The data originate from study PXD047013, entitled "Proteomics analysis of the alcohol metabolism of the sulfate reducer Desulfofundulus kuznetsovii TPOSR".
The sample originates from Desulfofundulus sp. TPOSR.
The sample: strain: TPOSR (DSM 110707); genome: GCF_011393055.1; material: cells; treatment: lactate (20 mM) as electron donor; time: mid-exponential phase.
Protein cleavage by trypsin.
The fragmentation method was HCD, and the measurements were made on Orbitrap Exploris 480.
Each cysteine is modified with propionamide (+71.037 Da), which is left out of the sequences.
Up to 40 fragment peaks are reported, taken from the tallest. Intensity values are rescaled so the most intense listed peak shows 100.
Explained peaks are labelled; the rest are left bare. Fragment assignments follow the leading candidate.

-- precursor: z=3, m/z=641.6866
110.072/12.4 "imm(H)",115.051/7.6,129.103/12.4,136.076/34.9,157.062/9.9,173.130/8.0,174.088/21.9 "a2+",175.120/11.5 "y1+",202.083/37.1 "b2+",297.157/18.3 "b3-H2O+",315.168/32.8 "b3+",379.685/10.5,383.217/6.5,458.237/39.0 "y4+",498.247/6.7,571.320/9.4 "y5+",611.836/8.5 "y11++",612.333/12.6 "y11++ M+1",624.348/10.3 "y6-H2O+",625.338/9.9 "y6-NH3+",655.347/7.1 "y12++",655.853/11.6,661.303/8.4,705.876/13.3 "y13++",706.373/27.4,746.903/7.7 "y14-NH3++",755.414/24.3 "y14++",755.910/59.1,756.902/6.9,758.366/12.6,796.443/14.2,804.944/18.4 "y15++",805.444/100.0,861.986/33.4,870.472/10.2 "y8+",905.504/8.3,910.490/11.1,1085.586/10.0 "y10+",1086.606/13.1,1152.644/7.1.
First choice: NSIVVTSHSKDLALPGER
Certainty: 99%
Monoisotopic mass: 1922.0221 Da; Precursor error: +8.2 ppm; Bond coverage: 11 of 17; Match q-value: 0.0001